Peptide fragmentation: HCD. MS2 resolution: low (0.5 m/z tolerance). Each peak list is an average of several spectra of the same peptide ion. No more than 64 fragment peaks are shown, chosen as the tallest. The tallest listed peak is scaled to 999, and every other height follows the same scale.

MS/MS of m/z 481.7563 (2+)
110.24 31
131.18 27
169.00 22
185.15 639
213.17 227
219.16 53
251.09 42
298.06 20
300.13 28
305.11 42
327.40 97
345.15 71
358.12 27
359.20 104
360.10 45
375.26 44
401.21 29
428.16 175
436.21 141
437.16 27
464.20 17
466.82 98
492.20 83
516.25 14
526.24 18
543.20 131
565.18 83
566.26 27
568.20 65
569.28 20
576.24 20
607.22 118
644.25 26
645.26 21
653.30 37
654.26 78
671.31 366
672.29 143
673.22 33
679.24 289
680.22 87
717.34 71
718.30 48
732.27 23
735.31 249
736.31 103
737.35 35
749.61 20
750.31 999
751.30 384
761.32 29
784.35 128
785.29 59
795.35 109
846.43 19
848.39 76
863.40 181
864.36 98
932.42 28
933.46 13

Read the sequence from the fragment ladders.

A precursor at m/z 481.7563 with charge 2+ means a neutral mass of 961.498 Da.

y ions read from the C-terminal end; the starting point is water plus a proton (19.018):
y? 436.21: +417.19 = an unresolved gap
y? 565.18: +128.97 = E
y? 679.24: +114.06 = N
y? 750.31: +71.07 = A
y? 863.40: +113.09 = L/I
Remainder from the last y ion to MH+: 99.11 = V

Together the steps give VLANE[417.19], with each open stretch written as its mass. L is written for L/I.

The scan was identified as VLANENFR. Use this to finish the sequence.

NFR weighs 417.212, for the gap of 417.19.
The peptide's calculated mass is 961.498 Da.

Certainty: very strong
Annotation: 185.15: a2+; 213.17: b2+; 305.11: y2-NH3+; 436.21: y3+; 437.16: y3+ isotope; 565.18: y4+; 566.26: y4+ isotope; 679.24: y5+; 680.22: y5+ isotope; 732.27: y6-H2O+; 750.31: y6+; 751.30: y6+ isotope; 863.40: y7+; 864.36: y7+ isotope